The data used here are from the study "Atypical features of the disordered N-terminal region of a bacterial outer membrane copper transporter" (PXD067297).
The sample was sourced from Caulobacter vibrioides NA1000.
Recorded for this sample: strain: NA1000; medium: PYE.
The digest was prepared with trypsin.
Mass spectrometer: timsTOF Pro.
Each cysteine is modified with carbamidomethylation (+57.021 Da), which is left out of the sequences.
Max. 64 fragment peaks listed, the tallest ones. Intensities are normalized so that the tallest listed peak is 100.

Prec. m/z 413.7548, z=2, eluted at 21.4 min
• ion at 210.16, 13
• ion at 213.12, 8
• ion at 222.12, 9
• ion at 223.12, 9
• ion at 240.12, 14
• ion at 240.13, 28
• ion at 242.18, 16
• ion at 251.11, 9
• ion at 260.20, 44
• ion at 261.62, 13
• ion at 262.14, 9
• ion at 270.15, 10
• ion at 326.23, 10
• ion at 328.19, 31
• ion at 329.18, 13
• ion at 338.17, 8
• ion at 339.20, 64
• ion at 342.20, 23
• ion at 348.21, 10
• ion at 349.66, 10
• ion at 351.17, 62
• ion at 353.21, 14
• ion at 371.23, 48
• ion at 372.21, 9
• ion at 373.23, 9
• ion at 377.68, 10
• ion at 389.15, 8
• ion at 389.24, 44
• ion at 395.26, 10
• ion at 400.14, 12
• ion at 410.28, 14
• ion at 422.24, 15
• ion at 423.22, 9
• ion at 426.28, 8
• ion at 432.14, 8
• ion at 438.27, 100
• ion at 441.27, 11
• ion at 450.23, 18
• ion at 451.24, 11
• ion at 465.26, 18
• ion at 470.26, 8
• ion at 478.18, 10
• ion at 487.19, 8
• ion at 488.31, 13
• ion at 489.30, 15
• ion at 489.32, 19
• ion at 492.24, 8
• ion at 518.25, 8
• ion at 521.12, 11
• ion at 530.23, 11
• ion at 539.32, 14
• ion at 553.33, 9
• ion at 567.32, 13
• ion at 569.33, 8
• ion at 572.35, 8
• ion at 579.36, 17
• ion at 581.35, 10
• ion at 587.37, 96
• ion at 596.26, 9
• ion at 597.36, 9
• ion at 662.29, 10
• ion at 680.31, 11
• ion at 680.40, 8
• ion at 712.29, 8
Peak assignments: 438.27 b4, 587.37 y5, 339.20 b3, 371.23 y3-18, 260.20 y2, 389.24 y3, 328.19 int(VVE), 240.13 b2, 342.20 int(VEL), 242.18 y2-18, 539.32 a5, 567.32 b5, 488.31 y4, 441.27 int(VVEL), 222.12 b2-18, 372.21 y3-17, 680.40 b6
Sequences that fit:
#1 (pyro)-QKVVELK: 99%
PTMs: cyclisation to pyroglutamate on the N-terminus; Elemental formula: C38H67N9O11; Monoisotopic mass: 825.4960 Da; Matched intensity: 51%; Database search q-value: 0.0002; Organism: Caulobacter vibrioides; Measured neutral mass: 825.495 Da; Residues whose order the peaks leave open: Q1-K2